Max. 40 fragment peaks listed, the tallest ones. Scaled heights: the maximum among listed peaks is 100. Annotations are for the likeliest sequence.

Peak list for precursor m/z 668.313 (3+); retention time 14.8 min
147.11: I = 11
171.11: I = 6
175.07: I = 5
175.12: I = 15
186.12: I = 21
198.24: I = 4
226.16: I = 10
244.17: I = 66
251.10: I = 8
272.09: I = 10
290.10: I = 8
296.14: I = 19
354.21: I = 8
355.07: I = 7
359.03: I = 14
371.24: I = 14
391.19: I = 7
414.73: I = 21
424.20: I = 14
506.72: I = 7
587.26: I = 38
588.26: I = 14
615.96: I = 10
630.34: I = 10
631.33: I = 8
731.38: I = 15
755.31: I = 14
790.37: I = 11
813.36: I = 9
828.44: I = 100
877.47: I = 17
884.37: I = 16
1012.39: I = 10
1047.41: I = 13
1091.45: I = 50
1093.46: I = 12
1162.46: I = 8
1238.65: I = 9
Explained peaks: 175.12 is y1 +R, 371.24 is y3 +PV, 186.12 is y3(2+), 630.34 is y5 +C[+57.0215]V, 731.38 is y6 +T, 828.44 is y7 +P, 414.73 is y7(2+), 790.37 is y14(2+), 296.14 is b3 +TGH, 424.20 is b4 +Q, 1047.41 is b10, 354.21 is y3-NH3, 226.16 is internal KP
Top candidate: TGHQC[+57.0215]SMSTGKPTC[+57.0215]VPVR
How sure: 0.90
Elemental formula: C80H135N27O27S3
Intensity explained: 42%
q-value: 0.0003
Measured neutral mass: 2001.917 Da
Residues whose order the peaks leave open: T1-H3, C5-G10, C14-V15, P16-V17

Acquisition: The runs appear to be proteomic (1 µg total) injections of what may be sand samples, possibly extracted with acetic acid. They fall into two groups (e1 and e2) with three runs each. Peptides were produced with trypsin as the protease. Method used for fragmentation: HCD.